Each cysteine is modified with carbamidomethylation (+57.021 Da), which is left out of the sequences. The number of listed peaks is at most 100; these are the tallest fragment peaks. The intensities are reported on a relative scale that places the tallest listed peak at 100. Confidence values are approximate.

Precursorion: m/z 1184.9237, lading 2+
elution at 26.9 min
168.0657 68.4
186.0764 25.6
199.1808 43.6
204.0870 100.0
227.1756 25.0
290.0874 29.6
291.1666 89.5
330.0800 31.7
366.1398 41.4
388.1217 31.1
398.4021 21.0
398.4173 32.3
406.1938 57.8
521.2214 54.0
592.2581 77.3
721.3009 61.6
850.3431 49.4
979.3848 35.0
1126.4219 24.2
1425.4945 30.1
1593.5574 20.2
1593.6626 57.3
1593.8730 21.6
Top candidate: ILEGDNGM[Oxidation]DS[Phospho]DM[Oxidation]EEEADDGSK (firm)
Elemental formula: C87H138N23O48PS2
Matched intensity: 53%
Backbone bonds with an ion: 9 of 20
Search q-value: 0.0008
From protein: Caspase activity and apoptosis inhibitor 1 (CAAP1, Q9H8G2)
Location: 194-214
Measured neutral mass: 2367.833 Da
Order taken from the database: E3-D11, G19-K21
Marked peaks:
- 199.1808: a2+
- 227.1756: b2+
- 291.1666: y3+
- 406.1938: y4+
- 521.2214: y5+
- 592.2581: y6+
- 721.3009: y7+
- 850.3431: y8+
- 979.3848: y9+
- 1126.4219: y10+
- 1425.4945: y13-H3PO4+

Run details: The sample originates from Homo sapiens. Conditions of this sample: strain: U2OS; material: cells; genotype: stable HA-RelA expression; treatment: vehicle (DMSO); dose: 0.1% DMSO; time: 120 min; medium: DMEM with 10% FBS; extract: anti-HA RelA immunoprecipitation, TiO2 phosphopeptide enrichment. Protein cleavage by trypsin. Peptides were fragmented with HCD and the spectra were recorded on Q Exactive HF.